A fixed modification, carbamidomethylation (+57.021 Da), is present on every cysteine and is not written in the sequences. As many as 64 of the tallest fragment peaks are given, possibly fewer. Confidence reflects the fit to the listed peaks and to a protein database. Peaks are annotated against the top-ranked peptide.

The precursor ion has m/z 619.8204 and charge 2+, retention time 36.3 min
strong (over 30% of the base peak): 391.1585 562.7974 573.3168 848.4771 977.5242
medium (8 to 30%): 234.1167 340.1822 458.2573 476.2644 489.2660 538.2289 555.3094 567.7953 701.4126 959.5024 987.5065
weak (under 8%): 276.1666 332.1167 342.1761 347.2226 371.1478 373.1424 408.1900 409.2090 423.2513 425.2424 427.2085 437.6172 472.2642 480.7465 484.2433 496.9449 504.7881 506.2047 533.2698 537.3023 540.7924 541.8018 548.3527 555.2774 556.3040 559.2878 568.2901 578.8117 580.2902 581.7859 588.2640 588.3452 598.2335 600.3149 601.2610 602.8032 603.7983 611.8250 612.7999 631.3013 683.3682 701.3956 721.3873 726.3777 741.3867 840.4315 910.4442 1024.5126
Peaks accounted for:
m/z 347.2226: y3
m/z 476.2644: y4
m/z 573.3168: y5
m/z 701.4126: y6
m/z 848.4771: y7
m/z 977.5242: y8
m/z 489.2660: y8(2+)
m/z 562.7974: y9(2+)
m/z 391.1585: b3
m/z 538.2289: b4
m/z 458.2573: y4-18
m/z 555.3094: y5-18
m/z 556.3040: y5-17
m/z 959.5024: y8-18
m/z 480.7465: y8-17(2+)
m/z 373.1424: b3-18
m/z 276.1666: FK internal
m/z 340.1822: PEL internal
Leading candidate: NFEFKPELSK (0.99)
Chemical formula: C58H87N13O17; Theoretical neutral mass: 1237.6343 Da; Intensity explained: 57%; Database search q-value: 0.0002; Residues the ladder does not order: L8-K10

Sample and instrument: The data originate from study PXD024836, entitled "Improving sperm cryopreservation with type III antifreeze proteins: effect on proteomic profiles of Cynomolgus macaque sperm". Conditions of this sample: organism: Macaca fascicularis; material: sperm. Cleaved with trypsin. Acquisition instrument: timsTOF Pro.